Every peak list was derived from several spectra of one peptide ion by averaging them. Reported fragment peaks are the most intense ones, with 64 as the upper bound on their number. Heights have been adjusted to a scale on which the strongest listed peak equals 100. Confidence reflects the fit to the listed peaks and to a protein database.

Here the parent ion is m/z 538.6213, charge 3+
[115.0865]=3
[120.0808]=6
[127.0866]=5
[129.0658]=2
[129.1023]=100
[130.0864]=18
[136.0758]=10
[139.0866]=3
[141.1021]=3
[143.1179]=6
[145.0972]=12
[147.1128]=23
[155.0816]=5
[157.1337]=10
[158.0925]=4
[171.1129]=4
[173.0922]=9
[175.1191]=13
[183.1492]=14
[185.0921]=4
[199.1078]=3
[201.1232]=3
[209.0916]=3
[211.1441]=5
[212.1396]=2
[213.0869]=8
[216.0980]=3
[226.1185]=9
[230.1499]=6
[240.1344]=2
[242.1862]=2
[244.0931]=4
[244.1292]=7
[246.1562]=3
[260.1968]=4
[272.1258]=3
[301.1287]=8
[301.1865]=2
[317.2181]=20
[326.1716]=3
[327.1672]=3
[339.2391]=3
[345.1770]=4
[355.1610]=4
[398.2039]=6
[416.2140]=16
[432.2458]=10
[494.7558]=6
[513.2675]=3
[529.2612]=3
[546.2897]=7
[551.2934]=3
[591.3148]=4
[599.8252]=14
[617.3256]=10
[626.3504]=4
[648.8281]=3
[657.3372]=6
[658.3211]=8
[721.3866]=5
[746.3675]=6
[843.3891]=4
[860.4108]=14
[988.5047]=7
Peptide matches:
* ATKDPIKNEANN[Deamidated]GLK (confidence 99%)
Calculated mass: 1612.8420 Da; Share of listed intensity explained: 79%; Bond coverage: 13 of 14; Stretches of unproven order: A1-T2
Interpreted peaks:
y1-H2O: 129.1023
y1: 147.1128
y3: 317.2181
y1-NH3: 130.0864
b4: 416.2140
PI-CO internal: 183.1492
y8: 860.4108
y11²⁺: 599.8252
a2: 145.0972
y4: 432.2458
y6: 617.3256
b2: 173.0922
DP internal: 213.0869
KD internal: 244.1292
y9: 988.5047
y5: 546.2897
b4-H2O: 398.2039
y12²⁺: 657.3372
y7: 746.3675
GL-CO internal: 143.1179
y9²⁺: 494.7558
TK internal: 230.1499
PI internal: 211.1441
b2-H2O: 155.0816
y13²⁺: 721.3866
DP-CO internal: 185.0921
TKD internal: 345.1770
b6: 626.3504
y11-NH3²⁺: 591.3148
y2: 260.1968
y8-NH3: 843.3891
GL internal: 171.1129
NE internal: 244.0931
PIK internal: 339.2391
DPI internal: 326.1716
NE-CO internal: 216.0980
y12-NH3²⁺: 648.8281
b5: 513.2675
TKD-H2O internal: 327.1672
y10²⁺: 551.2934
y5-NH3: 529.2612
TK-H2O internal: 212.1396
y2-H2O: 242.1862
b3: 301.1865

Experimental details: The material is from Escherichia coli. Fragmentation mode: HCD.